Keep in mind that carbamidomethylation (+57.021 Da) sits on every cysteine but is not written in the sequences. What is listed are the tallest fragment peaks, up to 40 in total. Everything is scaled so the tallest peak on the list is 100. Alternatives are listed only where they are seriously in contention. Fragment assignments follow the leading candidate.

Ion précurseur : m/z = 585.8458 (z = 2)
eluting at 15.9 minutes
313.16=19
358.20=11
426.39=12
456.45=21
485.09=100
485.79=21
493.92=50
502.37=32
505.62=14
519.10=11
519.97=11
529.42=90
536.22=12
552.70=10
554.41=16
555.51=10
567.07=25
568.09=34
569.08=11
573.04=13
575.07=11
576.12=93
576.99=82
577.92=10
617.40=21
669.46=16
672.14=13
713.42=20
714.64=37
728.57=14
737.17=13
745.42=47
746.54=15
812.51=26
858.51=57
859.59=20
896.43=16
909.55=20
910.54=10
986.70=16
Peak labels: y4 at 502.37 | y5 at 617.40 | y6 at 745.42 | y7 at 858.51 | y8 at 986.70 | y8^2+ at 493.92 | y9^2+ at 529.42 | b3 at 313.16 | b4 at 426.39 | b5 at 554.41 | b6 at 669.46 | b8 at 896.43 | b5-H2O at 536.22 | y6 M+1 at 746.54 | y7 M+1 at 859.59
Plausible peptides:
1. IAQLQDNIKK | 99%
PTMs: none
Molecular formula: C51H91N15O16
Theoretical neutral mass: 1169.6768 Da
Explained intensity: 41%
Bond coverage: 7 of 9
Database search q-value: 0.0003
Protein match: Uncharacterized protein YceH (yceH, O34833)
Residues: 349-358
Organism: Bacillus subtilis
Measured neutral mass: 1169.677 Da
Order taken from the database: N7-I8

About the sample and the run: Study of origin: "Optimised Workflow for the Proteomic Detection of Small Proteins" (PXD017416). The sample originates from Bacillus subtilis subsp. subtilis str. 168. Sample details: strain: 168 trp+; material: cells (intracellular proteins); extract: Arg-C digest; method: LTQ Orbitrap Elite, CID. Ion dissociation was performed by CID. MS2 resolution: low (0.5 m/z tolerance).